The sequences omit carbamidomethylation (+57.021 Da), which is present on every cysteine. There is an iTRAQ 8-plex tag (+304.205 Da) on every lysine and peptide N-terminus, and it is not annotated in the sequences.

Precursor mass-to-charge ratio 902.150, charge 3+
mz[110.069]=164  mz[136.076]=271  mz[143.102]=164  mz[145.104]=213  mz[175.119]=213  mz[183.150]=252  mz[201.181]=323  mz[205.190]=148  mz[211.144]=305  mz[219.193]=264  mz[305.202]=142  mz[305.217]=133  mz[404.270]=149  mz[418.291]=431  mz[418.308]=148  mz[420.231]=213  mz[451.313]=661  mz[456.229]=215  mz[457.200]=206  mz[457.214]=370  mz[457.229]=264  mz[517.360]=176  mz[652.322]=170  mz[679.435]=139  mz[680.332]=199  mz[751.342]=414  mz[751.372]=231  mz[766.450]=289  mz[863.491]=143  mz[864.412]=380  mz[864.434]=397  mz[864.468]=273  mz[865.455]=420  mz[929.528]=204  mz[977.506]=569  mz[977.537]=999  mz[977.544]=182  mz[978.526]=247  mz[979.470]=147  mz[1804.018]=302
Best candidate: DMEALLPLMNMVIYSIDK
Posterior probability: 0.90
Formula: C107[13C]14H202N26[15N]2O34S3; Share of listed intensity explained: 38%; Protein: PAT complex subunit CCDC47 (CCDC47, A0ABI7XCE1); Observed mass: 2703.428 Da; Order not fixed by the main ion series: D1-E3, P7-I13, I16-D17
What each peak is: 977.537 [b6], 451.313 [y1], 864.434 [b5], 766.450 [y4], 864.468 [y12^2], 136.076 [immonium Y], 751.372 [b4], 456.229 [internal PLMN], 929.528 [y5], 680.332 [b3], 977.544 [y14^2], 652.322 [a3], 679.435 [y3]

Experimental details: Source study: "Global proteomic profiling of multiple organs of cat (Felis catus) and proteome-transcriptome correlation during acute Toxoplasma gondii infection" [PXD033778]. Organism(s): Felis catus. Sample details: time: 7 days post-infection. Digestion was done with trypsin. Mass spectrometer used: TripleTOF 5600.